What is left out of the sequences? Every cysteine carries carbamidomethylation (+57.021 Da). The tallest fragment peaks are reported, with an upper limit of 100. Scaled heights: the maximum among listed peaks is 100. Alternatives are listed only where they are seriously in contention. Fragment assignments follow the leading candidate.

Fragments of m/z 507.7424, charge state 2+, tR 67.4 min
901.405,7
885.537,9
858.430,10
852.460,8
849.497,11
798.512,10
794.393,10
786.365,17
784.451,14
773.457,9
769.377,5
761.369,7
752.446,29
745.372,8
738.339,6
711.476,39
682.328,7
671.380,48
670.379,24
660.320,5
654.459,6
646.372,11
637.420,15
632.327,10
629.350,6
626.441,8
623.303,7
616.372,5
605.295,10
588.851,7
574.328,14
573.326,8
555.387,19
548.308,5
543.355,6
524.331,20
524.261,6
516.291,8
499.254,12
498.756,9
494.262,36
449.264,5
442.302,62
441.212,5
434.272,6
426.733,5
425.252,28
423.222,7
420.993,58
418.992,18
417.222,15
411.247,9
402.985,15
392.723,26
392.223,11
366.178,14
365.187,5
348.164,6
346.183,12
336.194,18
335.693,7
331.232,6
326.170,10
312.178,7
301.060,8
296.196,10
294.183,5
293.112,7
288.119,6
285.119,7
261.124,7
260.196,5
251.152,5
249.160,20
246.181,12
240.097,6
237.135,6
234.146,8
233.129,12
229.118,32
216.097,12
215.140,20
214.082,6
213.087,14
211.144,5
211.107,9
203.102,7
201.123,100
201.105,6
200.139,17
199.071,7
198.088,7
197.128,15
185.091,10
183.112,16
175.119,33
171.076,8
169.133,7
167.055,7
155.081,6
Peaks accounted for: y2 +SK (234.146) | y4 +PY (494.262) | y5 +E (623.303) | y6 +Y (786.365) | b2 +DL (229.118) | y5-H2O (605.295) | b2-H2O (211.107) | a2 (201.123)
Ranking:
#1 DLYEPYSK 0.65
Observed mass: 1013.470 Da

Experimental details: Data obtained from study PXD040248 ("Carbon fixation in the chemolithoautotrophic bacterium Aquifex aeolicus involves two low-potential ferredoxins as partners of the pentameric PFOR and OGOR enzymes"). Organism: Aquifex aeolicus. Experimental condition: strain: VF5; material: cells; medium: SME mineral medium with thiosulfate under H2/CO2; time: late exponential phase; extract: total protein extract (5% SDS), S-Trap digestion. enzyme=trypsin. The instrument in this experiment was Q Exactive; ions were fragmented by HCD.